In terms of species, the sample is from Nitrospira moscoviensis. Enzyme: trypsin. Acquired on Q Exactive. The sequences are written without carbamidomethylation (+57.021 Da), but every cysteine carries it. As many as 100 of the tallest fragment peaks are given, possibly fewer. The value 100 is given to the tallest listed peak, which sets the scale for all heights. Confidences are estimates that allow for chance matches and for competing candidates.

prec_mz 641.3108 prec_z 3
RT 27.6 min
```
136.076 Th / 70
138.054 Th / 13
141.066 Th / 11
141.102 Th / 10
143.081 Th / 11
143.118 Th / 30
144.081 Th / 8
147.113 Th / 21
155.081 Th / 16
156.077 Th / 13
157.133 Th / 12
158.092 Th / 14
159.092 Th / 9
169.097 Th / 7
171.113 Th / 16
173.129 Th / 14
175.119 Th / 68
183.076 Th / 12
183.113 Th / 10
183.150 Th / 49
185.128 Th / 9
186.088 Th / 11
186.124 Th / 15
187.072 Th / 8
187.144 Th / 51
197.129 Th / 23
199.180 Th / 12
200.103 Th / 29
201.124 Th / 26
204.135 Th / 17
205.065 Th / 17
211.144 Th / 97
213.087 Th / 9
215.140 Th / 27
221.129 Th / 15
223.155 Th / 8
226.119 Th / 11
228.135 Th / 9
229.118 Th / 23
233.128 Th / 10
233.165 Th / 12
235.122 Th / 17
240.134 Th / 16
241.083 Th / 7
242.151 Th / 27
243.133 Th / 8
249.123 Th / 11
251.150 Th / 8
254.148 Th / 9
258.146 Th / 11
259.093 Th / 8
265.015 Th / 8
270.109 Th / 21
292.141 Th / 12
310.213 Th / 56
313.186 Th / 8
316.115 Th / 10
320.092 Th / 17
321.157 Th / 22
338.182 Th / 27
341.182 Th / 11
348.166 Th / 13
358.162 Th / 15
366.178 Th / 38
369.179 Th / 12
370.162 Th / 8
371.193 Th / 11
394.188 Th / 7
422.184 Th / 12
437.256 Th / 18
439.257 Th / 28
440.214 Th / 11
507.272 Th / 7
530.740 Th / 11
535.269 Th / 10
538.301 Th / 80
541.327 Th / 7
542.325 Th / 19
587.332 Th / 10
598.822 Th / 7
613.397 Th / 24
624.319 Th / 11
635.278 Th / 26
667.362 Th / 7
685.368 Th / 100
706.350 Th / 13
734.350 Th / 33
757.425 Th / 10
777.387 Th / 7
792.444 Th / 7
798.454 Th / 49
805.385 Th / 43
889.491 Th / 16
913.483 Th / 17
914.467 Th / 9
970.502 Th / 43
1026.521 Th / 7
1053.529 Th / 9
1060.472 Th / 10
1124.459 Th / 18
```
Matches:
  LDHPGDVAM[Oxidation]GDLFTVYR, 99%
Chemical formula: C85H128N22O27S | Theoretical neutral mass: 1920.9040 Da | Precursor mass error: +3.4 ppm | Matched intensity: 44% | Backbone bonds with an ion: 13 of 16 | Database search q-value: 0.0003 | Source protein: OmpA-like domain-containing protein (NITMOv2_0169, A0A0K2G6X2) | Residues: 81-97 | Protein's organism: Nitrospira moscoviensis | Observed mass: 1920.911 Da
Identified fragments:
| m/z | ion |
|---|---|
| 136.076 | imm Y |
| 158.092 | y1-NH3 |
| 175.119 | y1 |
| 201.124 | a2 |
| 229.118 | b2 |
| 270.109 | int. PGD |
| 292.141 | int. HPG |
| 320.092 | int. M[Oxidation]GD |
| 321.157 | y2-NH3 |
| 338.182 | y2 |
| 348.166 | b3-H2O |
| 366.178 | b3 |
| 369.179 | int. PGDV |
| 394.188 | b8-H2O^2 |
| 437.256 | y3 |
| 440.214 | int. PGDVA |
| 538.301 | y4 |
| 635.278 | b6 |
| 667.362 | y5-H2O |
| 685.368 | y5 |
| 706.350 | a7 |
| 734.350 | b7 |
| 777.387 | a8 |
| 798.454 | y6 |
| 805.385 | b8 |
| 913.483 | y7 |
| 970.502 | y8 |
| 1060.472 | b11-CH4SO |
| 1124.459 | b11 |